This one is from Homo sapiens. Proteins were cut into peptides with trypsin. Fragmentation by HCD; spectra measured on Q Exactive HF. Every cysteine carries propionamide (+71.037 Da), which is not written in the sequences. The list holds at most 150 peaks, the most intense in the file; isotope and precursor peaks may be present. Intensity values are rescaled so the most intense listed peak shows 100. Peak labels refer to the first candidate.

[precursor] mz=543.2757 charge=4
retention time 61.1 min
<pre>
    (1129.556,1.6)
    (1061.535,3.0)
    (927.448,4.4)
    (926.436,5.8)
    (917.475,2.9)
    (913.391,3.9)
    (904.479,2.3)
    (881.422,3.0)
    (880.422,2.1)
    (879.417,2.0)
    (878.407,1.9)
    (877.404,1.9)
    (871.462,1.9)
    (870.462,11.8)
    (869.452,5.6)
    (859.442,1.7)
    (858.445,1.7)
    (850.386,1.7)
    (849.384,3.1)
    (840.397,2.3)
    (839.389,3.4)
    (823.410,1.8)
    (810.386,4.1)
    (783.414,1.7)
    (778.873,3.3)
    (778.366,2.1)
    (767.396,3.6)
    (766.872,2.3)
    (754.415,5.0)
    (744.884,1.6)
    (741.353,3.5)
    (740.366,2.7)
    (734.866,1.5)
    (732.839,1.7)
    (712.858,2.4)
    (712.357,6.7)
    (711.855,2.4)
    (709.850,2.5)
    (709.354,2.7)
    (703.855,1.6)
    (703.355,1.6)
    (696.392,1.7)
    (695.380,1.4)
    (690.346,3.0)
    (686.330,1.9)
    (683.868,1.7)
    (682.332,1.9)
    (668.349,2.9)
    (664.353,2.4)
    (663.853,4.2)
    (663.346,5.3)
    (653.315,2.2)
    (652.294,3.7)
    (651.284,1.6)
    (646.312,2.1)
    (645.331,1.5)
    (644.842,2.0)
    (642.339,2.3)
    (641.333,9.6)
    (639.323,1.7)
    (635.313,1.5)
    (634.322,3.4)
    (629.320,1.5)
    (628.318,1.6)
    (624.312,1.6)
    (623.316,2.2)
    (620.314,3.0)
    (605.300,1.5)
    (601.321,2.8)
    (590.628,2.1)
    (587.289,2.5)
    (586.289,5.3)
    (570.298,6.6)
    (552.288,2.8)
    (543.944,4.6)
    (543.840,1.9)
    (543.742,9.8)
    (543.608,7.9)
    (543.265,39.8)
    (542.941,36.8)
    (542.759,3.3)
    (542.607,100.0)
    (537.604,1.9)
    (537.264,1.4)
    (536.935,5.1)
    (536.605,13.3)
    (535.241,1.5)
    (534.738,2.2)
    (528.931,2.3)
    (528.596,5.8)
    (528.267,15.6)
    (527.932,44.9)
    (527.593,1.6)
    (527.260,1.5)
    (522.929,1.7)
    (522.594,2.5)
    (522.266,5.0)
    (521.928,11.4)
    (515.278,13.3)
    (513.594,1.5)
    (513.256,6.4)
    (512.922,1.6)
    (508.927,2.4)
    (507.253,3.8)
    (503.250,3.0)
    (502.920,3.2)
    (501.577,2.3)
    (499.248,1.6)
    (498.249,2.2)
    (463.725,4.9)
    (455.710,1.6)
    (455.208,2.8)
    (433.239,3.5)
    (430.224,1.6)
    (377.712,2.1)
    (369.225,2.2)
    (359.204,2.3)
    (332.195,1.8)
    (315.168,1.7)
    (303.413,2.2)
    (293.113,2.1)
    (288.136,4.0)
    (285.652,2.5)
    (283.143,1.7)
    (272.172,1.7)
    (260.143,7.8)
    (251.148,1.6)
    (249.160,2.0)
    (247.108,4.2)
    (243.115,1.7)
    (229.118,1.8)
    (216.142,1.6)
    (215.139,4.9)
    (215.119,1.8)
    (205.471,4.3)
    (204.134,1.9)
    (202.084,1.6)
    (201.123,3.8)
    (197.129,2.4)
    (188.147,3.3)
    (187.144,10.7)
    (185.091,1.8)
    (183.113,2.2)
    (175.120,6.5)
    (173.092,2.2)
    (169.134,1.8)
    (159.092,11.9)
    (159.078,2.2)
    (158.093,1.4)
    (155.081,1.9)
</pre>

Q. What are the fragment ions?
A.
  204.134 y2+
  332.195 y3+
  433.239 y4+
  570.298 y5+
  285.652 y5++
  641.333 y6+
  754.415 y7+
  377.712 y7++
  917.475 y8+
  1061.535 y10+
  778.366 y14++
  590.628 y16+++
  628.318 y17+++
  686.330 y18+++
  288.136 b2+
  315.168 y3-NH3+
  552.288 y5-H2O+
  623.316 y6-H2O+
  260.143 a2+
  642.339 y6+ 13C
  778.873 y14++ 13C

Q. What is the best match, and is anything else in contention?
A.
#1 LCLTLHNNEGSYLAHTQGK [0.99]

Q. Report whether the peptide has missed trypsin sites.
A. Missed cleavages: none.

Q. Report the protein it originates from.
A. Splicing factor 3A subunit 2 (SF3A2, Q15428), residues 58 to 76.

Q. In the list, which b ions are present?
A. b2.

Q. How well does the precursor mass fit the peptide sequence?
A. Calculation gives m/z 543.2732, hence an error of +4.6 ppm.